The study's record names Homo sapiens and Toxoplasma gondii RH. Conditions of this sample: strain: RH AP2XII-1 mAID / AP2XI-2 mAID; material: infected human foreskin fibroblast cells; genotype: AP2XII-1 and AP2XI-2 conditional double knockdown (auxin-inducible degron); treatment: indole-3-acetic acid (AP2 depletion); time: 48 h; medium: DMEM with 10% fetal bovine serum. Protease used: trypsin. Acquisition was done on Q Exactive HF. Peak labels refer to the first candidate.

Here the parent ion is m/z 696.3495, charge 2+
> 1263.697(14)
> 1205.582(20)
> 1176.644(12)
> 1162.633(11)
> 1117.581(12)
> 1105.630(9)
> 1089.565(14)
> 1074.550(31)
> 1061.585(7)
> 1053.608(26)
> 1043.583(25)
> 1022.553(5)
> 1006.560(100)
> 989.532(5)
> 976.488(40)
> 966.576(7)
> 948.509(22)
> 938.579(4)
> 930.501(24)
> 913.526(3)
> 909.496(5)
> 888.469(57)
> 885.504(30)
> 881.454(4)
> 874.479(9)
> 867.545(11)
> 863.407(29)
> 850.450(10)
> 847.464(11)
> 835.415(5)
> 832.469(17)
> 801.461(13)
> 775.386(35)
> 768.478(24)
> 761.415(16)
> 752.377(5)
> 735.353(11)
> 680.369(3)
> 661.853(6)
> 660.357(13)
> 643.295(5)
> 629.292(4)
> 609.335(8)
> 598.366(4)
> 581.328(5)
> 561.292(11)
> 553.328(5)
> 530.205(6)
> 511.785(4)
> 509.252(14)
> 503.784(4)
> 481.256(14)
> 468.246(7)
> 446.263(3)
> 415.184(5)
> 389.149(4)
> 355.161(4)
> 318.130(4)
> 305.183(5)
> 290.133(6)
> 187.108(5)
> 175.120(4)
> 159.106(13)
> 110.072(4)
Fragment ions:
mz,ion
446.263,y(4)
561.292,y(5)
660.357,y(6)
775.386,y(7)
888.469,y(8)
1074.550,y(9)
1205.582,y(10)
187.108,b(2)
415.184,VDEA internal
Best match: SVMWLDVDEAVK
ID confidence: very strong
PTMs: none
Molecular formula: C62H98N14O20S